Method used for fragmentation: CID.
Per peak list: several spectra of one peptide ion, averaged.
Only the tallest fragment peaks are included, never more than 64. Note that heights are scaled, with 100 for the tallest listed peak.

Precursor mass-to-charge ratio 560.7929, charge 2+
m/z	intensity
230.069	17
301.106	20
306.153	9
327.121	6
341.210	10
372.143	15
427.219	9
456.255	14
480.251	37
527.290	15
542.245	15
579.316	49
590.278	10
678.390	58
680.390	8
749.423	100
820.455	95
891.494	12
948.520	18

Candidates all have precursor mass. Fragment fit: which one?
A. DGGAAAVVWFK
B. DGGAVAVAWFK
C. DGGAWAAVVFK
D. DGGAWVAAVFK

Choice A, DGGAAAVVWFK. Matches among the b and y ions: 11 for A, 6 for B, 5 for C and 5 for D.

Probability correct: 99%
Annotated peaks:
- y3, 480.251
- y4, 579.316
- y5, 678.390
- y6, 749.423
- y7, 820.455
- y8, 891.494
- y9, 948.520
- b3, 230.069
- b4, 301.106
- b5, 372.143
- b7, 542.245
- AAVV internal, 341.210
- AVVW internal, 456.255